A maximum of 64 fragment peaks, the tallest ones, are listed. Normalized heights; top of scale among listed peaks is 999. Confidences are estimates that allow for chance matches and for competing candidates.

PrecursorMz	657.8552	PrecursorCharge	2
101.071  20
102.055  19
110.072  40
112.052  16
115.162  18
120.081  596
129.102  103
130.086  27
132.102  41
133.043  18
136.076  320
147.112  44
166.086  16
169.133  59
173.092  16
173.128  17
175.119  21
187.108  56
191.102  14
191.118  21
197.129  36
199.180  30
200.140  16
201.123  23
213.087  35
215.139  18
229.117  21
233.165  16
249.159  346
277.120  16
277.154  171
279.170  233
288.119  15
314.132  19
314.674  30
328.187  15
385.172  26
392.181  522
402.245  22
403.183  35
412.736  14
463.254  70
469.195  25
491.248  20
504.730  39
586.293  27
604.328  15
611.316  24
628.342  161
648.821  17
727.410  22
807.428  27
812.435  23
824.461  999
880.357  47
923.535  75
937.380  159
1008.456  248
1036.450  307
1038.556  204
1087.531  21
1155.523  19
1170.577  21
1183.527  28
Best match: YIDVPVPEVQR
ID confidence: 99%
Could also be: none
Theoretical neutral mass: 1313.6980 Da; Error: -1.6 ppm; Bonds covered: 7 of 10; Protein match: NADH dehydrogenase [ubiquinone] 1 alpha subcomplex subunit 10, mitochondrial (NDUFA10, O95299); Residues: 206-216; Taxon: Homo sapiens; Measured neutral mass: 1313.696 Da; Termini: one end was not made by the enzyme
Fragment annotation: immonium Q at 101.071, immonium E at 102.055, immonium Y at 136.076, int. VP-CO at 169.133, y1 at 175.119, int. VP at 197.129, int. ID-CO at 201.123, int. ID at 229.117, a2 at 249.159, b2 at 277.154, y5++ at 314.674, int. IDV at 328.187, b3 at 392.181, y3 at 402.245, y7++ at 412.736, a4 at 463.254, b4 at 491.248, y5-NH3 at 611.316, y5 at 628.342, y6 at 727.410, y7-NH3 at 807.428, y7 at 824.461, y8 at 923.535, y9 at 1038.556

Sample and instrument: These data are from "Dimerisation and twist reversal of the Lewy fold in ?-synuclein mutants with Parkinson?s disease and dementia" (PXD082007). The biological source of the sample is Homo sapiens. Recorded for this sample: material: brain; extract: sarkosyl-insoluble fraction; method: label-free LC-MS/MS, Q Exactive Plus. Enzymatic digestion was performed using trypsin. For these spectra the fragmentation method was HCD.